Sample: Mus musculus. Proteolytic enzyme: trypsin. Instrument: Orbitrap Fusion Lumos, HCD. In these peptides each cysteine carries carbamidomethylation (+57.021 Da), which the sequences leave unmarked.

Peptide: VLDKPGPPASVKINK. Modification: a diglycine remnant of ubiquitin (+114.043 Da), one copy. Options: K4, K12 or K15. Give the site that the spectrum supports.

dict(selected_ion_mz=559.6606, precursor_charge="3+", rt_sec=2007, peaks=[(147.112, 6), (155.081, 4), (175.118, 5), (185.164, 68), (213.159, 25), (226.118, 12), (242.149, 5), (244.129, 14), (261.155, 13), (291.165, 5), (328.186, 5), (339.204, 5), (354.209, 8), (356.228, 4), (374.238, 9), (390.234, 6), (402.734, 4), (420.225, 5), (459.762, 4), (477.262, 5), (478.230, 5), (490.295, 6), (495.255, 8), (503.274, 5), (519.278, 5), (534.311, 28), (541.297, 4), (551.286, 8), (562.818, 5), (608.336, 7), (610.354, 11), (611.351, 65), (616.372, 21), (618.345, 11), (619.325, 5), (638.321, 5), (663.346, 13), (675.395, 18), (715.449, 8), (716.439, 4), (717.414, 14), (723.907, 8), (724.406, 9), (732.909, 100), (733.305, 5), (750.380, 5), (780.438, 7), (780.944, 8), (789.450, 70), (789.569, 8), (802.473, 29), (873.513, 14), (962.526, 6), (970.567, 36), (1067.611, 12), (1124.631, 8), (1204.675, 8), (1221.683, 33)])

K12 bears the modification, and the peptide is VLDKPGPPASVK[GG]INK. Evidence: y1 at 147.112 and y3 at 374.238. Fits K12. Does not fit K15. Compatible with y11(2+) at 611.351, y8 at 970.567 and y11 at 1221.683: K12. Not compatible: K4.

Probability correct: 99%
Ion assignments:
147.112: y1
155.081: int. PG
185.164: a2
213.159: b2
244.129: y2-17
261.155: y2
328.186: b3
354.209: b7(2+)
356.228: y3-18
374.238: y3
402.734: b8(2+)
420.225: int. PGPPA
534.311: y9(2+)
562.818: y10(2+)
610.354: b6
611.351: y11(2+)
616.372: y4
675.395: y12(2+)
715.449: y5
723.907: y13-18(2+)
724.406: y13-17(2+)
732.909: y13(2+)
780.438: y14-18(2+)
780.944: y14-17(2+)
789.450: y14(2+)
802.473: y6
873.513: y7
962.526: b10
970.567: y8
1067.611: y9
1124.631: y10
1204.675: y11-17
1221.683: y11